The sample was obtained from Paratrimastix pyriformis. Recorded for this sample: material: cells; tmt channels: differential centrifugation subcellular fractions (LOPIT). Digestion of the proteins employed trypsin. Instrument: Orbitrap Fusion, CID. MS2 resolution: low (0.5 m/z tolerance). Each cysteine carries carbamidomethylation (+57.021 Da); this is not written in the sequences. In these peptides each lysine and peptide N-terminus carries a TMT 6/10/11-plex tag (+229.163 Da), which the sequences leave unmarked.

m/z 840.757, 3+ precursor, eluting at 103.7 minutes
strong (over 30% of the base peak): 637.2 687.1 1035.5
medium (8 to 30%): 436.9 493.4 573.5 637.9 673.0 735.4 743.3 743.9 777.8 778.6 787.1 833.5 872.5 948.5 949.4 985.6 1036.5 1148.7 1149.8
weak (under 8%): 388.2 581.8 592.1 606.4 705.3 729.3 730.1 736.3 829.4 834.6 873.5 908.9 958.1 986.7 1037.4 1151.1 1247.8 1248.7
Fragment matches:
436.9	b5++
493.4	b6++
573.5	b7++
637.2	b8++
687.1	b9++
705.3	y6
735.4	b4
736.3	b4 M+1
743.3	b10++
787.1	b11++
833.5	y8
834.6	y8 M+1
872.5	b5
873.5	b5 M+1
908.9	b14++
948.5	y9
949.4	y9 M+1
985.6	b6
986.7	b6 M+1
1035.5	y10
1036.5	y10 M+1
1148.7	y11
1149.8	y11 M+1
1247.8	y12
1248.7	y12 M+1
Candidate peptides:
1. YNVEHICQVISN[Deamidated]GAVNMSVR (prob. 0.95)
Molecular formula: C104[13C]4H175N30[15N]O34S2; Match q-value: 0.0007